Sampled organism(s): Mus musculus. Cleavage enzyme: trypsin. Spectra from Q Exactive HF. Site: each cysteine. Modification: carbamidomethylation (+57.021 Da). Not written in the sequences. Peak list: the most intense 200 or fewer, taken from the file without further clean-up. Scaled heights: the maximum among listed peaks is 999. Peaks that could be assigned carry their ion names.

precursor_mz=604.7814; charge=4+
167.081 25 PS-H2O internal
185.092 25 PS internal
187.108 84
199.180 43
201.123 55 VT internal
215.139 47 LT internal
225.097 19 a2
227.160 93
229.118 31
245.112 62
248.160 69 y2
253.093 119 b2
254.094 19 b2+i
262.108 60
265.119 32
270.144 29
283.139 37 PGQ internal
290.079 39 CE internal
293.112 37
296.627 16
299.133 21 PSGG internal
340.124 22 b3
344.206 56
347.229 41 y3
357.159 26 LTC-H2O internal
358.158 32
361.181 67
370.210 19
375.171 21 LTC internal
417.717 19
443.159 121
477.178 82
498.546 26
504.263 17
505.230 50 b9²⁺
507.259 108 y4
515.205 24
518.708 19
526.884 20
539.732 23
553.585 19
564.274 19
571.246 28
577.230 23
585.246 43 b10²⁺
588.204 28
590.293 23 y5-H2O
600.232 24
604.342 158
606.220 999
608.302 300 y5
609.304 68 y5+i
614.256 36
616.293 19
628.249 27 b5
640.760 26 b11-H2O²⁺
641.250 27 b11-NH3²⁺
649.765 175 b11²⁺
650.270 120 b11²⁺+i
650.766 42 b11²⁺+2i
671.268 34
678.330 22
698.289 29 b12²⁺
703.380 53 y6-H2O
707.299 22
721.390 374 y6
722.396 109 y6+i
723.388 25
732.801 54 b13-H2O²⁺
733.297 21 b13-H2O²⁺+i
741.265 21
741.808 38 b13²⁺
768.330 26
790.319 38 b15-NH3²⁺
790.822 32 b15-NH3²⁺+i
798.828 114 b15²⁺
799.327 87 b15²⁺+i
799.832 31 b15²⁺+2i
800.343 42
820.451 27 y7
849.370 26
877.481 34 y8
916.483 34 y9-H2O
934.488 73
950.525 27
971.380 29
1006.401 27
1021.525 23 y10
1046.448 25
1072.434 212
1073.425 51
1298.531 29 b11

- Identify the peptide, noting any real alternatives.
  DHSCKPGQVCEPSGGVLTCVTK (confidence 0.99)